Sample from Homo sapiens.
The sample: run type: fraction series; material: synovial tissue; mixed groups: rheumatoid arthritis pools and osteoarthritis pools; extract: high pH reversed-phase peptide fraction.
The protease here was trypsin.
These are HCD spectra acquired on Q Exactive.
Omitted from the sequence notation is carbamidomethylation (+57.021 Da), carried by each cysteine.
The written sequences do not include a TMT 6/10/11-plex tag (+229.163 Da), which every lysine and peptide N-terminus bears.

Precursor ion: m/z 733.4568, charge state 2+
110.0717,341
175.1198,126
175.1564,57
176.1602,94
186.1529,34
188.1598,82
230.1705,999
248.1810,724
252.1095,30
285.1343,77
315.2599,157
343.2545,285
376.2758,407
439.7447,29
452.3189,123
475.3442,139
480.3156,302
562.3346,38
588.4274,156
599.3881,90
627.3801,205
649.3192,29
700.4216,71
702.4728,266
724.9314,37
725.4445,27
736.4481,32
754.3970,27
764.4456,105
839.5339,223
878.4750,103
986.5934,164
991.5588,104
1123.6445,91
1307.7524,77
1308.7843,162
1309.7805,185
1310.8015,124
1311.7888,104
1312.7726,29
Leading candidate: LHFHNLVK
Confidence in the match: 99%
Other possibilities: none
Molecular formula: C64[13C]8H114N16[15N]2O14
Monoisotopic mass: 1464.8971 Da
Precursor error: +1.3 ppm
Share of listed intensity explained: 70%
Cleavages seen: 7 of 7
Source protein: Nucleolar protein 56 (NOP56, O00567)
Position in protein: 127-134
Protein's organism: Homo sapiens
What each peak is:
110.0717,341 immonium H
175.1198,126 unassigned
175.1564,57 unassigned
176.1602,94 unassigned
186.1529,34 unassigned
188.1598,82 unassigned
230.1705,999 whole tag
248.1810,724 unassigned
252.1095,30 internal HN
285.1343,77 internal HF
315.2599,157 a1+
343.2545,285 b1+
376.2758,407 y1+
439.7447,29 b5++
452.3189,123 a2+
475.3442,139 y2+
480.3156,302 b2+
562.3346,38 y7++
588.4274,156 y3+
599.3881,90 a3+
627.3801,205 b3+
649.3192,29 unassigned
700.4216,71 unassigned
702.4728,266 y4+
724.9314,37 precursor-NH3++
725.4445,27 unassigned
736.4481,32 a4+
754.3970,27 unassigned
764.4456,105 b4+
839.5339,223 y5+
878.4750,103 b5+
986.5934,164 y6+
991.5588,104 b6+
1123.6445,91 y7+
1307.7524,77 unassigned
1308.7843,162 unassigned
1309.7805,185 unassigned
1310.8015,124 unassigned
1311.7888,104 unassigned
1312.7726,29 unassigned